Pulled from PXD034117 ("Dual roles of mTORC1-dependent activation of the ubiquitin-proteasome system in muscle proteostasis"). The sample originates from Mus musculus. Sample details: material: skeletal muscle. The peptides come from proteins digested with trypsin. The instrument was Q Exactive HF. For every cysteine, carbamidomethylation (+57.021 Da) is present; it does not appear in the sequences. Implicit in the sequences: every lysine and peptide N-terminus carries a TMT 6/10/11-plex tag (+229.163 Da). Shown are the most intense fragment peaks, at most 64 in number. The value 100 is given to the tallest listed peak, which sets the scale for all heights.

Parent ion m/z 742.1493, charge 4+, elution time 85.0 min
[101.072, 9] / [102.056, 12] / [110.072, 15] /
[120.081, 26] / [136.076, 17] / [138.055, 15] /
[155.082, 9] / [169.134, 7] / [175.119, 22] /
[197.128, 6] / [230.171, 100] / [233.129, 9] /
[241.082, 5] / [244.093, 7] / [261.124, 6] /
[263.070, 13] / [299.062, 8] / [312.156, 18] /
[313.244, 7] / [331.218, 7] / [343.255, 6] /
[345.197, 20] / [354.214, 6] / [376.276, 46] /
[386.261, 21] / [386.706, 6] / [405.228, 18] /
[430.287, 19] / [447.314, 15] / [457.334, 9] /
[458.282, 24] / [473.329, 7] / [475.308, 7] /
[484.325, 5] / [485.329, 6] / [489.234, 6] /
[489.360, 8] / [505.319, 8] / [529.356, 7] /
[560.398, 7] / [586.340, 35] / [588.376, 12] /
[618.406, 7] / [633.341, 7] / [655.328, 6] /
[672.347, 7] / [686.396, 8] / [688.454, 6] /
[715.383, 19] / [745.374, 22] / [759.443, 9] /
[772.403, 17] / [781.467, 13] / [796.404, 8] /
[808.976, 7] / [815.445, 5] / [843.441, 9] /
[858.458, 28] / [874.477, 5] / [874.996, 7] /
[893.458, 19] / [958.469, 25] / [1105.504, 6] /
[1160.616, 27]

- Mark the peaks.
  y1 +R = 175.119, y3 +MV = 405.228, y5 +LD = 633.341, y6 +Y = 796.404, y7 +P = 893.458, y10 +PGL = 1160.616, y11^2 +K = 759.443, y12^2 +V = 808.976, b1 +D = 345.197, b2 +I = 458.282, b3 +Q = 586.340, b4 +E = 715.383, b5 +G = 772.403, b6 +A = 843.441, b7 +D = 958.469, b8 +M[Oxidation] = 1105.504, a2 = 430.287, a6 = 815.445, GAD internal = 244.093, PYLD internal = 489.234, MVK internal = 588.376, imm Q = 101.072, imm E = 102.056, imm Y = 136.076, whole tag = 230.171

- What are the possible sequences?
  DIQEGADM[Oxidation]LMVKPGLPYLDMVR - strong, 90% or DIQEGADMLM[Oxidation]VKPGLPYLDMVR - very weak, 10%
The fragments leave the site open.